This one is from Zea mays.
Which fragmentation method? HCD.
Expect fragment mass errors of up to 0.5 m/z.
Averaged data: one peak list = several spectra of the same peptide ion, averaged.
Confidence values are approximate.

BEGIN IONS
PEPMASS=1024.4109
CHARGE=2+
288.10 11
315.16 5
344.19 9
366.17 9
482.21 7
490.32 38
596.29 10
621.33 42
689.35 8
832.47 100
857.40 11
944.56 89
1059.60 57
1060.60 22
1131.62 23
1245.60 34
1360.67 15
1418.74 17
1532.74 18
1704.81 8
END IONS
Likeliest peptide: NDGGGDDGDDADLPLMDEAR
Probability correct: 85%
Other candidates: anything else - 15%
PTMs: none
Calculated mass: 2046.8073 Da
Bonds covered: 8 of 19
Order taken from the database: N1-G4, G5-D6, D7-G8, D10-A11, L13-L15, D17-R20
Annotation:
344.19,b4
490.32,y4
621.33,y5
944.56,y8
1059.60,y9
1060.60,y9 13C
1245.60,y11
1360.67,y12
1532.74,y14
1704.81,y16